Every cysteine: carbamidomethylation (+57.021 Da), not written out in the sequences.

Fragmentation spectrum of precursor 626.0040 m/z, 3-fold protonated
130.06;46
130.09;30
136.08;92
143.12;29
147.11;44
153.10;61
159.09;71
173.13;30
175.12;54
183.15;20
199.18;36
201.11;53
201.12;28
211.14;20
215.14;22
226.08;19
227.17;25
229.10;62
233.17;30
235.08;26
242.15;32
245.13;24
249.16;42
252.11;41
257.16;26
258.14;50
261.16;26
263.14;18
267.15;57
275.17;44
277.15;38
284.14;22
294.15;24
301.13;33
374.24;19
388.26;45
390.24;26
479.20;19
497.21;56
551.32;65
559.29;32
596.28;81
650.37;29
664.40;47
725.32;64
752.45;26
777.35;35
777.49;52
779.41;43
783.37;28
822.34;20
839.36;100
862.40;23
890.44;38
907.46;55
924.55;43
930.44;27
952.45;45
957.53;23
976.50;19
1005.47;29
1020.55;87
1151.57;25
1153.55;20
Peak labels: {"839.36": "b8", "136.08": "imm Y", "596.28": "b6", "551.32": "y4", "725.32": "b7", "497.21": "b5", "777.49": "y6", "258.14": "y2-NH3", "664.40": "y5", "952.45": "b9", "388.26": "y3", "147.11": "y1", "275.17": "y2", "924.55": "y7", "252.11": "b2", "130.09": "y1-NH3", "390.24": "internal LIY", "235.08": "b2-NH3", "257.16": "y2-H2O", "822.34": "b8-NH3", "374.24": "internal LFL", "479.20": "b5-H2O"}
Match: NHSSAVENLFLIYLQK 99%
Molecular formula: C86H134N22O25 | Theoretical neutral mass: 1874.9890 Da | Precursor error: +0.6 ppm | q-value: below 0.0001 | Neutral mass: 1874.990 Da

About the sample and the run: The sample under study is from Ovis aries. Proteolysis: trypsin. Recorded on Q Exactive Plus.